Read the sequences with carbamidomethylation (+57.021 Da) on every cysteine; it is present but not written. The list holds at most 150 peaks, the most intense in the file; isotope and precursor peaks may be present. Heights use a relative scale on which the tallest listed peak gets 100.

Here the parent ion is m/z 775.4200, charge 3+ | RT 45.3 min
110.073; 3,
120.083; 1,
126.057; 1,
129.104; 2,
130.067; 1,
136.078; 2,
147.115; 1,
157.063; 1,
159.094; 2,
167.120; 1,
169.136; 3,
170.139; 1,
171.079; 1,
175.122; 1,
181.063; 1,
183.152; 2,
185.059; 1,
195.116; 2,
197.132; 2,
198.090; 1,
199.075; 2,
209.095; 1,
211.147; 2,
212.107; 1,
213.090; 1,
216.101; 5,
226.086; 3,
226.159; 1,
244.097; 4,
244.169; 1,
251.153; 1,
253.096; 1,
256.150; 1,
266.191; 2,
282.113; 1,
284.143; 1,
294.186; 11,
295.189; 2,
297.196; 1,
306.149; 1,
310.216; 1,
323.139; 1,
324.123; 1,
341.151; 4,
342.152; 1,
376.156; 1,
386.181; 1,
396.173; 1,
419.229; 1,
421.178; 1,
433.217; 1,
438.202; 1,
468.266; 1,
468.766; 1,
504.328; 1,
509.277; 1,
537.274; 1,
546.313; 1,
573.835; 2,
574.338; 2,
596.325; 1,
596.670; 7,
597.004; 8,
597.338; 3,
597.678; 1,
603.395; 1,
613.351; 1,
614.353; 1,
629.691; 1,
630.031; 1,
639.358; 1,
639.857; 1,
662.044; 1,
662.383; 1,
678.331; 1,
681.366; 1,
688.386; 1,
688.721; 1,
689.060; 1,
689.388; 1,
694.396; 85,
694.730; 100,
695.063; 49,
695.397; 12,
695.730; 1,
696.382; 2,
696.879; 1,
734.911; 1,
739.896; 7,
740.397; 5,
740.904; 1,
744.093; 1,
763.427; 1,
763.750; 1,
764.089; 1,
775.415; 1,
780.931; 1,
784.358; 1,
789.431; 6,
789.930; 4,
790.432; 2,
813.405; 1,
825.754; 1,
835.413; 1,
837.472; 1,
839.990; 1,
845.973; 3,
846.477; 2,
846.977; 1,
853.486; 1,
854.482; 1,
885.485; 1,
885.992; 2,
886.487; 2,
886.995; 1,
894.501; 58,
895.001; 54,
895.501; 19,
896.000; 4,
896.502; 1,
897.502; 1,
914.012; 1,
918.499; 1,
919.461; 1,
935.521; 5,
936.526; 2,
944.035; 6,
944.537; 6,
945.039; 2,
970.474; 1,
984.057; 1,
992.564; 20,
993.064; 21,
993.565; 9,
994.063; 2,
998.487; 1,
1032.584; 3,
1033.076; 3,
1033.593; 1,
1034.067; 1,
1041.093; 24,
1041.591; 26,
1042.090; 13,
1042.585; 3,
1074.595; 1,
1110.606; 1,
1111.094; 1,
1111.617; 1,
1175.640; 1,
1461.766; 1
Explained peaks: 175.12 = y1+ +R, 613.35 = y5+, 935.52 = y8+ +PPQ, 468.27 = y8++, 546.31 = y9++ +R, 639.36 = y10++ +W, 696.38 = y11++ +N, 739.90 = y12++ +S, 789.43 = y13++ +V, 845.97 = y14++ +L, 894.50 = y15++ +P, 944.04 = y16++ +V, 992.56 = y17++ +P, 662.04 = y17+++, 1041.09 = y18++ +P, 694.40 = y18+++, 244.10 = b2+ +NE, 341.15 = b3+ +P, 438.20 = b4+ +P, 537.27 = b5+ +V, 386.18 = y3-NH3+, 596.33 = y5-NH3+, 918.50 = y8-NH3+, 1074.60 = y9-NH3+, 1461.77 = y12-NH3+, 885.99 = y15-NH3++, 984.06 = y17-NH3++, 1032.58 = y18-NH3++, 226.09 = b2-H2O+, 323.14 = b3-H2O+, 324.12 = b3-NH3+, 421.18 = b4-NH3+, 216.10 = a2+, 509.28 = a5+, 167.12 = int(PP-CO), 169.14 = int(PV-CO), 183.15 = int(PL-CO), 195.12 = int(PP), 197.13 = int(PV), 211.15 = int(PL), 294.19 = int(PPV), 310.22 = int(VPL), 504.33 = int(PPVPL), 603.40 = int(PPVPLV), 159.09 = imm W, 170.14 = int(PV-CO) 13C, 295.19 = int(PPV) 13C, 342.15 = b3+ 13C, 468.77 = y8++ 13C, 614.35 = y5+ 13C, 639.86 = y10++ 13C, 662.38 = y17+++ 13C, 694.73 = y18+++ 13C, 695.06 = y18+++ 13C2, 695.40 = y18+++ 13C3, 696.88 = y11++ 13C, 740.40 = y12++ 13C, 740.90 = y12++ 13C2, 789.93 = y13++ 13C, 790.43 = y13++ 13C2, 846.48 = y14++ 13C, 846.98 = y14++ 13C2, 886.49 = y15-NH3++ 13C, 887.00 = y15-NH3++ 13C2, 895.00 = y15++ 13C, 895.50 = y15++ 13C2, 896.00 = y15++ 13C3, 936.53 = y8+ 13C, 944.54 = y16++ 13C, 945.04 = y16++ 13C2, 993.06 = y17++ 13C, 993.57 = y17++ 13C2, 994.06 = y17++ 13C3, 1033.08 = y18-NH3++ 13C, 1041.59 = y18++ 13C, 1042.09 = y18++ 13C2, 1042.59 = y18++ 13C3
Match: NEPPVPLVSNWRPPQPINNR
Assignment confidence: 0.99
Modifications: none
Formula: C104H162N32O29
Calculated monoisotopic mass: 2323.2185 Da
Error: +8.4 ppm
Bond coverage: 13 of 19
From protein: Carbonic anhydrase 3 (CA3, P07451)
Protein's organism: Homo sapiens
Precursor neutral mass: 2323.238 Da

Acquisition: Sample from Homo sapiens. The fragments were produced by HCD.